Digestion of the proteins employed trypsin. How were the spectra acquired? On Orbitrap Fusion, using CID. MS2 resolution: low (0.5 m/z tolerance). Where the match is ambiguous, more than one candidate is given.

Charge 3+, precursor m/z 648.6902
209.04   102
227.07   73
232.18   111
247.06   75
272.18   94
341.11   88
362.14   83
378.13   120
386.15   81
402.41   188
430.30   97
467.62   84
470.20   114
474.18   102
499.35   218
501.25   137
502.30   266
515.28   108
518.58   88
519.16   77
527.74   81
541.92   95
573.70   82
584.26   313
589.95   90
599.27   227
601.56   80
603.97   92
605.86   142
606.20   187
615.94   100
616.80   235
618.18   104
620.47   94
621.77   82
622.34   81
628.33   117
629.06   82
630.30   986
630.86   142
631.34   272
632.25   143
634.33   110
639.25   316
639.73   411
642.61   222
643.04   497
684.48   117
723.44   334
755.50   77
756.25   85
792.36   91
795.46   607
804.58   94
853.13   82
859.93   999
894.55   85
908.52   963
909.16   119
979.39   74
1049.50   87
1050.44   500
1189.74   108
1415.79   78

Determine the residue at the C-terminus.
It is arginine (R).

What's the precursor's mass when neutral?
Neutral mass: 1943.049 Da; formula: (m/z − 1.00728) × 3.

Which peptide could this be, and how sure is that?
KPEGSPAVAAAPIPERPTR, 99%

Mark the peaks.
- 755.50: y6+
- 589.95: y11++
- 639.73: y12++
- 723.44: y14++
- 795.46: y16++
- 859.93: y17++
- 573.70: y17+++
- 606.20: y18+++
- 499.35: b5+
- 979.39: b11+
- 1189.74: b13+
- 1415.79: b15+
- 209.04: b2-NH3+
- 908.52: b10+ or y18++
- 643.04: parent-H2O+++

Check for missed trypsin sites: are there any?
Zero.